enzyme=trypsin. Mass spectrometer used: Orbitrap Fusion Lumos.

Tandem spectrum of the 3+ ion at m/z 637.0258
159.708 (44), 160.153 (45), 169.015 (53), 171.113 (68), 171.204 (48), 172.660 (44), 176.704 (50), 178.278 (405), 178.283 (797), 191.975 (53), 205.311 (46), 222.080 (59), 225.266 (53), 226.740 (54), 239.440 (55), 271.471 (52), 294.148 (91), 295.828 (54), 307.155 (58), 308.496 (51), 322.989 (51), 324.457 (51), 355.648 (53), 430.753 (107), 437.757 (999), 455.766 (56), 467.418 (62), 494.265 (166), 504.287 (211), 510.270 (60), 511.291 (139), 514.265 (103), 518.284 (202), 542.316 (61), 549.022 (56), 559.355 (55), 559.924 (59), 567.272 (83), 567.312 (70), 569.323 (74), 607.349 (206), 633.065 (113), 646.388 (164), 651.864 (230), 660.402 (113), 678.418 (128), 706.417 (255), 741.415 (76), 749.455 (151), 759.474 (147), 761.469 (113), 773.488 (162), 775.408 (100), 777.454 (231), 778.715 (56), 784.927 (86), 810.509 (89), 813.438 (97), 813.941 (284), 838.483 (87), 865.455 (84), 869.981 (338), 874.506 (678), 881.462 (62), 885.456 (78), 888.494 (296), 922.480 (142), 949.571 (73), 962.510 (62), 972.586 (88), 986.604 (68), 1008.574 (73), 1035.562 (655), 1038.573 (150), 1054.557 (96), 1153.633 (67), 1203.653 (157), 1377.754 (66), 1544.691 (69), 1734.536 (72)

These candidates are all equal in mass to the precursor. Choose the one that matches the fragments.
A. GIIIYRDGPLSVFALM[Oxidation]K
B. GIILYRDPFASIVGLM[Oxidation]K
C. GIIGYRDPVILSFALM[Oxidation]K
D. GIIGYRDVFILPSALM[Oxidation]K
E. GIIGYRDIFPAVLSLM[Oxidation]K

E, peptide GIIGYRDIFPAVLSLM[Oxidation]K.

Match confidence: 0.99
What each peak is: {"b2+": 171.113, "y2+": 294.148, "y8++": 437.757, "y4+": 494.265, "b5+": 504.287, "y9++": 511.291, "b9++": 518.284, "y5+": 607.349, "b12++": 651.864, "y6+": 706.417, "b7+": 775.408, "y7+": 777.454, "y13++": 784.927, "y8-CH4SO+": 810.509, "y14++": 813.438, "y15++": 869.981, "y8+": 874.506, "b8+": 888.494, "b9+": 1035.562, "b11+": 1203.653}